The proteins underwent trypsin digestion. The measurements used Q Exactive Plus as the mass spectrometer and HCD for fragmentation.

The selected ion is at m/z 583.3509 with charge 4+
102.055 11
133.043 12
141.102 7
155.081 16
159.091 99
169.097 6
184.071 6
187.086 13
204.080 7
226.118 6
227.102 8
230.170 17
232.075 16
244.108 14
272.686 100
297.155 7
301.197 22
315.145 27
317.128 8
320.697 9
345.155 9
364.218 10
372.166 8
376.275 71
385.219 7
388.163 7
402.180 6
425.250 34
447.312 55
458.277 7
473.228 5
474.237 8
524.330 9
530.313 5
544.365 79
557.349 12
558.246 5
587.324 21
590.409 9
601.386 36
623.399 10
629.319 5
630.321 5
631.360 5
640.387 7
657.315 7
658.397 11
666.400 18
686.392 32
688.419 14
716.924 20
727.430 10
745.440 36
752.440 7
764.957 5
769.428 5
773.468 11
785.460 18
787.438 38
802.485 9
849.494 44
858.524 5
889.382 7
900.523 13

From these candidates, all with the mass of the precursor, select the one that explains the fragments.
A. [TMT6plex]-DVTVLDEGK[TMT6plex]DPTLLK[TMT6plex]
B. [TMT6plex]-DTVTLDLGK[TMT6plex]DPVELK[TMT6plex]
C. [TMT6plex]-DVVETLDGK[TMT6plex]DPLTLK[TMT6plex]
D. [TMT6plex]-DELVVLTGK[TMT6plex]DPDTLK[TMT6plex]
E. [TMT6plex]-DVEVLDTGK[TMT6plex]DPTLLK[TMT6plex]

D = [TMT6plex]-DELVVLTGK[TMT6plex]DPDTLK[TMT6plex].

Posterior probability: 99%
Peaks accounted for:
102.055  E immonium
230.170  intact tag
376.275  y1+
474.237  b2+
530.313  GK[TMT6plex]D internal
587.324  b3+
590.409  y3+
631.360  TGK[TMT6plex]D internal
666.400  y8++
686.392  b4+
716.924  y9++
764.957  b10++
773.468  y10++
785.460  b5+
802.485  y5+
Looks chimeric with: [TMT6plex]-DLVTELPEVHVLR [z=3] - y4+ 524.330, b3+ 557.349, y5+ 623.399, b4+ 658.397, y6+ 752.440, b5+ 787.438, y7+ 849.494, b6+ 900.523